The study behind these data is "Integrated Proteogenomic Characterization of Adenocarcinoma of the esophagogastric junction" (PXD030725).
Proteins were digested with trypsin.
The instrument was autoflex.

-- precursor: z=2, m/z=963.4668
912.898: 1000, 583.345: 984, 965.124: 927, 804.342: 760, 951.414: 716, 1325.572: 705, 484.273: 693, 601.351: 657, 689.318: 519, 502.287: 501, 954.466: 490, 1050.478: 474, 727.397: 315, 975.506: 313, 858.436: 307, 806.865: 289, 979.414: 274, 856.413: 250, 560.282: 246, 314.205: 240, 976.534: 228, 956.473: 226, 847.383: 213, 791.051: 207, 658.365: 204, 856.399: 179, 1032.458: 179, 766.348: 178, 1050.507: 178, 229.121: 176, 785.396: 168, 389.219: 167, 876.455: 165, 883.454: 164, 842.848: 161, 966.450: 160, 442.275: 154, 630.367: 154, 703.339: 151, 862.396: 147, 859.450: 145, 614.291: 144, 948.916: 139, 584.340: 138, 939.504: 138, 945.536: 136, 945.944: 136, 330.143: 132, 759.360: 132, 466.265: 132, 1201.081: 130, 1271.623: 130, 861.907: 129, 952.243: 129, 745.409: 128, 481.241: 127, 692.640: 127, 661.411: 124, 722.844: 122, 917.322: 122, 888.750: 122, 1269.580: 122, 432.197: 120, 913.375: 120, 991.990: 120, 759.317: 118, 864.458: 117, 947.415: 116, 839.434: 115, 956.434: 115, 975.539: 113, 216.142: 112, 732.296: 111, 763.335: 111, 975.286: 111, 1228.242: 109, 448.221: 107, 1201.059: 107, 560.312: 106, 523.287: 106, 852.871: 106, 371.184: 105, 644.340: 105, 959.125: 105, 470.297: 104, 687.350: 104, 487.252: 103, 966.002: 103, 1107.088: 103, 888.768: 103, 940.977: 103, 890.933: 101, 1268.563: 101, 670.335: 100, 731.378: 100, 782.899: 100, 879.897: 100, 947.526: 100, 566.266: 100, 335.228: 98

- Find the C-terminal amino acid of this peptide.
  The residue is arginine (R).

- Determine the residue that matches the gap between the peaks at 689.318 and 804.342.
  Here the gap is 115.024, a match for asparagine (N) with deamidation with its residue mass of 115.027.

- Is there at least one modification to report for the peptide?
  Yes. Modification entry: deamidation on N12.

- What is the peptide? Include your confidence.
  {"TLVSTVGSMVFN[+0.9840]EGEAQR": "confident"}

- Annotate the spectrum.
  560.282 -> y5, 689.318 -> y6, 804.342 -> y7, 951.414 -> y8, 1050.478 -> y9, 1268.563 -> y11, 1325.572 -> y12, 806.865 -> y15++, 856.399 -> y16++, 314.205 -> b3, 502.287 -> b5, 601.351 -> b6, 658.365 -> b7, 745.409 -> b8, 876.455 -> b9, 975.506 -> b10, 1032.458 -> y9-H2O, 847.383 -> y16-H2O++, 484.273 -> b5-H2O, 583.345 -> b6-H2O, 727.397 -> b8-H2O, 858.436 -> b9-H2O, 954.466 -> p-H2O++

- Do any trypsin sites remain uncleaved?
  No missed cleavages.

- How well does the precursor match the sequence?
  The error is -0.5 ppm, given a calculated m/z of 963.4673.